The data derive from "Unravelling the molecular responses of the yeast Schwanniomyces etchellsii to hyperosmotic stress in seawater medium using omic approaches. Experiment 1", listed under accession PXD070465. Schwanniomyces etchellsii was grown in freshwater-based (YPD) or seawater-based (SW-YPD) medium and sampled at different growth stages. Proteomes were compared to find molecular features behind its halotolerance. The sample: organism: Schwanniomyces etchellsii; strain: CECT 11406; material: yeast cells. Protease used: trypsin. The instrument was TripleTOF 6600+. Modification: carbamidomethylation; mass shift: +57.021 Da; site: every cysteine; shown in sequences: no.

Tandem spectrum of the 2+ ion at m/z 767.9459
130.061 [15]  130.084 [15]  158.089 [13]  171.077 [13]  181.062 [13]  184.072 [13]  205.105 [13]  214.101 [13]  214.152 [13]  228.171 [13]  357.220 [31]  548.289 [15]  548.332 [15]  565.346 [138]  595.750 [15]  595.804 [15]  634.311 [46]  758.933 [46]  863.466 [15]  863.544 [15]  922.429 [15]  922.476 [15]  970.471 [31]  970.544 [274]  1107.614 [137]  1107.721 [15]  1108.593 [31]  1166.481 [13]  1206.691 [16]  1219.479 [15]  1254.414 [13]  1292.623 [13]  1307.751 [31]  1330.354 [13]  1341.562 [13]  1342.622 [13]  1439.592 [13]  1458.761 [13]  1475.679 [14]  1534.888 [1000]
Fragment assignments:
y8 970.544
y9 +H 1107.614
y10 +V 1206.691
b2 +VK 228.171
b5 +TVH 565.346
prec-H2O²⁺ 758.933
prec 1534.888
What it could be: {"VKTVHPTVLWAQR": 0.90}
Monoisotopic mass: 1533.8780 Da
Precursor error: -0.5 ppm
Intensity explained: 74%
Measured neutral mass: 1533.877 Da
Order not shown by the fragments: V1-K2, P6-R13